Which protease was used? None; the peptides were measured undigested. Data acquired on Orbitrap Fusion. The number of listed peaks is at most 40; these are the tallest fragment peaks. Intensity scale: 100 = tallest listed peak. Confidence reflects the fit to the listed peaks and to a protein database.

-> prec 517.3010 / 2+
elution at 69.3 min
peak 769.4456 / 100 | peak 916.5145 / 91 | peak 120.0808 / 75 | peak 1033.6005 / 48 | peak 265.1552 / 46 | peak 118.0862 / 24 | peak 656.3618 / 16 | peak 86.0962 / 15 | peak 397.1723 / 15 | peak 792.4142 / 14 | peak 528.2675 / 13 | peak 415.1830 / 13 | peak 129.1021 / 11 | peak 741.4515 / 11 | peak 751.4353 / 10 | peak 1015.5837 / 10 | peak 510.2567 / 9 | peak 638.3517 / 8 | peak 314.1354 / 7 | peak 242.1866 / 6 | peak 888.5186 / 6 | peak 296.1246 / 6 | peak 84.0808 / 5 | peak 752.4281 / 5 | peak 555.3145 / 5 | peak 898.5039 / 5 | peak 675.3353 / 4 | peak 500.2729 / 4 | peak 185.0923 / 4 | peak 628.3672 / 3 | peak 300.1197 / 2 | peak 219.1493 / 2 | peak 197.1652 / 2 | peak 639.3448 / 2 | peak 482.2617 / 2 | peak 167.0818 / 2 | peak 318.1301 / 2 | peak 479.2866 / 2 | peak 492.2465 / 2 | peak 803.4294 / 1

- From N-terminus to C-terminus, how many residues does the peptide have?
  A total of 9 residues.

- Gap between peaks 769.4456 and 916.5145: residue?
  With a residue mass of 147.0684, phenylalanine (F) matches the gap of 147.0689.

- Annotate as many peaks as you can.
  118.0862 -> y1 +V, 265.1552 -> y2 +F, 479.2866 -> y4 +TI, 792.4142 -> y7 +PSE, 242.1866 -> b2 +KL, 555.3145 -> b5 +PSE, 656.3618 -> b6 +T, 769.4456 -> b7 +I, 916.5145 -> b8 +F, 638.3517 -> b6-H2O, 751.4353 -> b7-H2O, 898.5039 -> b8-H2O, 628.3672 -> a6, 741.4515 -> a7, 888.5186 -> a8, 1033.6005 -> precursor, 167.0818 -> internal-PS-H2O, 185.0923 -> internal-PS, 296.1246 -> internal-PSE-H2O, 300.1197 -> internal-SET-H2O, 314.1354 -> internal-PSE, 318.1301 -> internal-SET, 415.1830 -> internal-PSET, 528.2675 -> internal-PSETI, 675.3353 -> internal-PSETIF, 84.0808 -> imm. K-NH3, 86.0962 -> imm. L/I, 120.0808 -> imm. F

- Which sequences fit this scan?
  KLPSETIFV
ID confidence: 99%

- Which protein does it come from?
  Gem-associated protein 4 (GEMIN4, P57678), residues 307 to 315.

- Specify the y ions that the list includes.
  y1, y2, y4 and y7.

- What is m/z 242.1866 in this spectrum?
  For m/z 242.1866, the assignment is b2: the first 2 residues (KL), charge 1+.

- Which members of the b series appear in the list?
  b2, b5, b6, b7 and b8.